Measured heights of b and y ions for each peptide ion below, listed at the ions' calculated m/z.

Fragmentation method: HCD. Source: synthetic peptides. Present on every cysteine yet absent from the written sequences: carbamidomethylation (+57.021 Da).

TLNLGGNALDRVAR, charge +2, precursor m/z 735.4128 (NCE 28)
175.119	54	y1+
215.139	14	b2+
246.156	5	y2+
329.182	26	b3+
345.224	11	y3+
442.266	6	b4+
499.287	3	b5+
501.326	100	y4+
514.783	6	y10++
571.325	10	y11++
616.353	3	y5+
628.347	24	y12++
684.889	6	y13++
729.437	33	y6+
969.500	23	b10+
971.538	2	y9+
1028.560	7	y10+
1125.601	8	b11+
1224.670	3	b12+
1295.707	24	b13+

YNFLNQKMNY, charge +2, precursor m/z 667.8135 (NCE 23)
182.081	26	y1+
278.114	100	b2+
296.124	34	y2+
425.182	74	b3+
427.165	8	y3+
520.255	4	b8++
529.260	20	y8++
538.266	21	b4+
555.260	30	y4+
577.277	49	b9++
586.282	15	y9++
652.309	8	b5+
683.318	20	y5+
797.361	91	y6+
908.462	9	b7+
910.445	64	y7+
1039.503	38	b8+
1057.514	74	y8+
1153.546	17	b9+
1171.556	11	y9+

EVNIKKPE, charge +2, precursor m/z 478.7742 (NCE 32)
148.060	3	y1+
229.118	16	b2+
245.113	100	y2+
307.697	5	y5++
343.161	24	b3+
364.719	45	y6++
373.208	46	y3+
405.248	7	b7++
414.253	28	y7++
456.245	3	b4+
501.303	53	y4+
614.387	19	y5+
712.435	6	b6+
728.430	38	y6+

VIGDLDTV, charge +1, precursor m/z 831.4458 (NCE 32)
118.086	1	y1+
213.160	65	b2+
219.134	23	y2+
270.181	12	b3+
334.161	8	y3+
385.208	100	b4+
447.245	3	y4+
498.292	14	b5+
613.319	18	b6+
619.293	3	y6+
714.367	11	b7+
732.377	5	y7+